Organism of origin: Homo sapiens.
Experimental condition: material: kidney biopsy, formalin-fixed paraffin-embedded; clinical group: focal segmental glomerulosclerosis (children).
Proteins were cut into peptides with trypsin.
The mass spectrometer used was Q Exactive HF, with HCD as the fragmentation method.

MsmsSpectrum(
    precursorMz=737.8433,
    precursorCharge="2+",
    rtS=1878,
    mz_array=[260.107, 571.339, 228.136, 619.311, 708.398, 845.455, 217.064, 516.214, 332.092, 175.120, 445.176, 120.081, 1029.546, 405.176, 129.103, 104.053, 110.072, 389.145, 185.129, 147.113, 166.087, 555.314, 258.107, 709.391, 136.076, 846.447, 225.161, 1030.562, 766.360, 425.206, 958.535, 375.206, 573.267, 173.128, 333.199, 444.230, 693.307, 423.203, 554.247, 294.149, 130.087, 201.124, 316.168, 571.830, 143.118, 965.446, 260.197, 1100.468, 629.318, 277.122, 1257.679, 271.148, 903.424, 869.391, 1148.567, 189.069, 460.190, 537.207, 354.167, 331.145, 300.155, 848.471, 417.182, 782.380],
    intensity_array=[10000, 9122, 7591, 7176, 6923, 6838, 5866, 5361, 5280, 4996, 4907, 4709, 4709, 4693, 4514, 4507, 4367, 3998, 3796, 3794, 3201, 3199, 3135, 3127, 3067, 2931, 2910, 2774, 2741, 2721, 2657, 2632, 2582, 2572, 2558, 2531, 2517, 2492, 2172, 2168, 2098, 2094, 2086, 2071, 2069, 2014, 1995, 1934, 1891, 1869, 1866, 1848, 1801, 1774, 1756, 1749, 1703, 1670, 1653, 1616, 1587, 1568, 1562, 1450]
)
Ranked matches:
- INFAC(+57.02)SYPLDM(+15.99)K [99%]
Calculated monoisotopic mass: 1473.6632 Da; Matched intensity: 27%; Source protein: Uromodulin (UMOD, P07911); Residues whose order the peaks leave open: I1-N2, A4-C5, P8-D10
What each peak is: 147.113 = y1; 294.149 = y2; 619.311 = y5; 782.380 = y6; 869.391 = y7; 1100.468 = y9; 228.136 = b2; 375.206 = b3; 693.307 = b6; 129.103 = y1-H2O; 130.087 = y1-NH3; 277.122 = y2-NH3; 555.314 = y5-CH4SO; 965.446 = y8-CH4SO; 104.053 = imm M; 120.081 = imm F; 136.076 = imm Y